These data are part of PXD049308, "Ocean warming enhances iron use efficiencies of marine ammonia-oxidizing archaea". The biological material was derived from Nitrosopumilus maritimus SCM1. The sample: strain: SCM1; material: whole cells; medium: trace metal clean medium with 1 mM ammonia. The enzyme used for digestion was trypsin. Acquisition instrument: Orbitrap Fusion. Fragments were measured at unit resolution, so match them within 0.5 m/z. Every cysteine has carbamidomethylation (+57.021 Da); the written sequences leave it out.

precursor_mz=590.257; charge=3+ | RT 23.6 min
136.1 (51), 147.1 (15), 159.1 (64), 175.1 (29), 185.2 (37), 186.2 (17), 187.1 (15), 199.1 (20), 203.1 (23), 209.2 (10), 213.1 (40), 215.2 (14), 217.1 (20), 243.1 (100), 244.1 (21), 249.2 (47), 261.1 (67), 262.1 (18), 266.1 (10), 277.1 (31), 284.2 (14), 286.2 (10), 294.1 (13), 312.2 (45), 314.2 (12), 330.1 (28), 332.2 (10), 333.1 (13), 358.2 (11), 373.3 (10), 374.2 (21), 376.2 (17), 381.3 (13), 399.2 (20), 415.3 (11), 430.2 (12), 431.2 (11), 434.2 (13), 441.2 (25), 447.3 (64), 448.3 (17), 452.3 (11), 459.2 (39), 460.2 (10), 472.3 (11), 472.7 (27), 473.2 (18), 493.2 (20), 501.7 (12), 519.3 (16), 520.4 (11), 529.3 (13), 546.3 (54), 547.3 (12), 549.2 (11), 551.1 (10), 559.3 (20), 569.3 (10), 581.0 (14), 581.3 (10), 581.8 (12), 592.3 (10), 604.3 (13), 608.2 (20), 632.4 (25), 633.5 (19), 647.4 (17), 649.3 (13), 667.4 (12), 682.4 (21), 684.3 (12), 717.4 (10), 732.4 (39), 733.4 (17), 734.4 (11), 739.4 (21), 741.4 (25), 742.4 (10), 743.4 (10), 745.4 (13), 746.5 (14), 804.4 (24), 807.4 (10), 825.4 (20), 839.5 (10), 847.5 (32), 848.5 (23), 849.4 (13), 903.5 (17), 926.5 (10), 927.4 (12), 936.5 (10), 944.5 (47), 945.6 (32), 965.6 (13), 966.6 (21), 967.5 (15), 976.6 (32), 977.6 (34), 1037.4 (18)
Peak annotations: 147.1 y1 +K, 261.1 y2 +N, 376.2 y3 +D, 447.3 y4 +A, 546.3 y5 +V, 732.4 y6 +W, 847.5 y7 +D, 944.5 y8 +P, 472.7 y8^2+, 581.3 y10^2+ +GC, 277.1 b2 +YL, 493.2 b4 +DT, 608.2 b5 +D, 825.4 b7 +GC, 1037.4 b9 +PD, 519.3 b9^2+, 243.1 y2-18, 358.2 y3-18, 529.3 y5-17, 374.2 b3-18, 807.4 b7-18, 249.2 a2, 136.1 immonium Y, 159.1 immonium W, 448.3 y4 isotope, 547.3 y5 isotope, 733.4 y6 isotope, 945.6 y8 isotope
Peptide: YLDTDGCPDWVADNK (secure, 99%)
PTMs: only the fixed ones | Molecular formula: C76H109N19O28S | Monoisotopic mass: 1767.7410 Da | Intensity explained: 42% | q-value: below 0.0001 | Source protein: Thrombospondin type 3 repeat (Nmar_1527, A9A4W9) | Location: 299-313 | Protein's organism: Nitrosopumilus maritimus | Measured neutral mass: 1767.749 Da